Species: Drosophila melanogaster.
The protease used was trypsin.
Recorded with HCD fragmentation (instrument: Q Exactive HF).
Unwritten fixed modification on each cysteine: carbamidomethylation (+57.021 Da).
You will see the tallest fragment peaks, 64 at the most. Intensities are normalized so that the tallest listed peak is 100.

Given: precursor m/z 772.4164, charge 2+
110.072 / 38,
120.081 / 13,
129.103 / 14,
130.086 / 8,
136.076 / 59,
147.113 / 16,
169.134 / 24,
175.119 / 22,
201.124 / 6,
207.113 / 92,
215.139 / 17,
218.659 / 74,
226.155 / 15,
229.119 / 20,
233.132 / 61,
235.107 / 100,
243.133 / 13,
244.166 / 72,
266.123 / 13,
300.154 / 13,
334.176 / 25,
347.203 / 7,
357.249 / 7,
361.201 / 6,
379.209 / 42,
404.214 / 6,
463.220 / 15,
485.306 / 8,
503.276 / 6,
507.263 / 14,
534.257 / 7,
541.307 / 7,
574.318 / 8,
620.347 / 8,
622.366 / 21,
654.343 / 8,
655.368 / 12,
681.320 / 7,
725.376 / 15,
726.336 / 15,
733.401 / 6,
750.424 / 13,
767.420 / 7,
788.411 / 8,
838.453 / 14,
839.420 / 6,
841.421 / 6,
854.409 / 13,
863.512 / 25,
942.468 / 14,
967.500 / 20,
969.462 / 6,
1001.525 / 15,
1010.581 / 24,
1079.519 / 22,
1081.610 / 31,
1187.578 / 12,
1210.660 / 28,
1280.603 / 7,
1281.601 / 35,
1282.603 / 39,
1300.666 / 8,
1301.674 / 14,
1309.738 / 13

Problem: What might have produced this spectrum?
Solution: AYVEAFLQHQLPK (prob. 0.99)

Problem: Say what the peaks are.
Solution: Imm-H 110.072, Imm-F 120.081, y1-H2O 129.103, y1-NH3 130.086, Imm-Y 136.076, y1 147.113, internal VE-CO 201.124, a2 207.113, y2-H2O 226.155, internal VE 229.119, b2 235.107, y2 244.166, internal QH 266.123, internal VEA 300.154, b3 334.176, y3 357.249, internal LQH 379.209, b4 463.220, y4 485.306, internal LQHQ 507.263, b5 534.257, y9++ 541.307, y5 622.366, y11++ 655.368, b6 681.320, y6-NH3 733.401, y6 750.424, y7 863.512, y8 1010.581, y9 1081.610, b10 1187.578, y10 1210.660, b11 1300.666, y11 1309.738
Probable co-eluting peptide: IESNVNVDVAVGAEK (2+), giving b2 243.133, y4 404.214, y6 574.318, y8 788.411, y10 1001.525, y13 1301.674